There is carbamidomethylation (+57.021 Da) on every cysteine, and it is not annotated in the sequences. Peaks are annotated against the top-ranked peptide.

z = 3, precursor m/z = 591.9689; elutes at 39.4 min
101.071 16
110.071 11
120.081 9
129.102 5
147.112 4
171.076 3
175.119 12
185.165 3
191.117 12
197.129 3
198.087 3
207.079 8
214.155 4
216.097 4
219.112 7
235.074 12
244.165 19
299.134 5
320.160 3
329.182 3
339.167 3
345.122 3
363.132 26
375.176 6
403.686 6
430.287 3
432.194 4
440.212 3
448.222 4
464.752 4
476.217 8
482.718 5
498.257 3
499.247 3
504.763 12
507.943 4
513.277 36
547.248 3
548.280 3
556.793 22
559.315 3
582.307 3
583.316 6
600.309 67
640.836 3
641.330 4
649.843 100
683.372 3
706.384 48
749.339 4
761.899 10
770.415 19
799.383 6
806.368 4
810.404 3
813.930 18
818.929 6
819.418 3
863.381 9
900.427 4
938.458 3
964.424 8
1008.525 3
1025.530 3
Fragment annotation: 175.119 = y1 +R, 430.287 = y3 +VR, 464.752 = y8++, 513.277 = y9++ +P, 556.793 = y10++ +S, 600.309 = y11++ +S, 649.843 = y12++ +V, 706.384 = y13++ +I, 770.415 = y14++ +Q, 813.930 = y15++ +S, 235.074 = b2 +M(+15.99)S, 363.132 = b3 +Q, 476.217 = b4 +I, 1008.525 = y9-NH3, 504.763 = y9-NH3++, 548.280 = y10-NH3++, 640.836 = y12-H2O++, 641.330 = y12-NH3++, 761.899 = y14-NH3++, 171.076 = b2-CH4SO, 299.134 = b3-CH4SO, 345.122 = b3-H2O, 207.079 = a2, 448.222 = a4, 198.087 = int SQ-H2O, 216.097 = int SQ, 329.182 = int SQI, 101.071 = imm. Q
Peptide call: M(+15.99)SQIVSSPPNTGEVRR, probability 99%
PTMs: oxidation on M1
Calculated monoisotopic mass: 1772.8839 Da
Precursor mass error: +0.5 ppm
Intensity explained: 71%
Species: Marchantia polymorpha
Precursor neutral mass: 1772.885 Da
Residues the ladder does not order: P9-E13, V14-R15

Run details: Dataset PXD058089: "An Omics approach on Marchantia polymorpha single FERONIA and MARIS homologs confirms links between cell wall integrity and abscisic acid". In terms of species, the sample is from Marchantia polymorpha. Protease for the digest: trypsin. For these measurements the instrument was Q Exactive Plus and fragmentation was done by HCD.